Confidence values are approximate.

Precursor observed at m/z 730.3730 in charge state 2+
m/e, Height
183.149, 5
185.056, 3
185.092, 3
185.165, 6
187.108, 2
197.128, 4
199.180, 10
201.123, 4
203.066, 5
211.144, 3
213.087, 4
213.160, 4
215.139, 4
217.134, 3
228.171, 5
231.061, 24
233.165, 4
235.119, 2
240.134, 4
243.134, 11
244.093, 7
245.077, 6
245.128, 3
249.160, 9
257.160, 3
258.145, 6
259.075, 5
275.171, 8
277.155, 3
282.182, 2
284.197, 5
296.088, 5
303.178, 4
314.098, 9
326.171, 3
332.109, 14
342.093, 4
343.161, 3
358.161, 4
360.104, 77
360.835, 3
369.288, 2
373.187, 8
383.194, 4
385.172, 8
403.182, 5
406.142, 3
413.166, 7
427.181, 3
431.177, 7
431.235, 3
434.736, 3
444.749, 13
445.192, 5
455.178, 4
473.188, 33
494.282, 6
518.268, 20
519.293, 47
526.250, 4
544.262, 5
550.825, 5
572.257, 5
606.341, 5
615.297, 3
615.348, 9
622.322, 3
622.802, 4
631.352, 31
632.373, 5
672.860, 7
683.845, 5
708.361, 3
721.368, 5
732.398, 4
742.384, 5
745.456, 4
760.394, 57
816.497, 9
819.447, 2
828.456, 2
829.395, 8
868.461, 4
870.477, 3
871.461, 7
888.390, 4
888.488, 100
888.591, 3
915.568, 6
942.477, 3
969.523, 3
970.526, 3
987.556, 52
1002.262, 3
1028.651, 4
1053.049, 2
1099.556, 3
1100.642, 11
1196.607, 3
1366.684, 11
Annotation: 888.488: y7, 360.104: b3, 760.394: y6, 987.556: y8, 473.188: b4, 631.352: y5, 231.061: b2, 518.268: y4, 332.109: a3, 444.749: y7^2, 243.134: int(EL), 1100.642: y9, 615.348: y10^2, 829.395: b7, 871.461: y7-NH3, 672.860: y11^2, 494.282: y8^2, 185.165: int(LV-CO), 258.145: int(KE), 245.077: int(DE), 721.368: parent-H2O^2, 544.262: a5, 606.341: y10-H2O^2, 228.171: int(VK), 572.257: b5, 550.825: y9^2, 203.066: a2, 445.192: a4, 742.384: y6-H2O, 215.139: int(EL-CO), 342.093: b3-H2O, 213.160: int(LV), 455.178: b4-H2O, 358.161: int(DEL), 240.134: int(KE-H2O), 201.123: int(IS), 303.178: y2, 970.526: y8-NH3, 942.477: b8, 870.477: y7-H2O, 431.235: y3
Plausible peptides:
1. DDELVKEISQQR (very strong)
Modifications: none | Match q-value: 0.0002 | From protein: Trigger factor (tig, Q8KB57) | Protein's organism: Chlorobaculum tepidum | Precursor neutral mass: 1458.731 Da | Order taken from the database: Q11-R12

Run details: Species of origin: Chlorobaculum tepidum TLS. The sample: material: whole cell lysate; time: 20 hours post incubation. Proteins were subjected to digestion with trypsin. Fragmentation | HCD.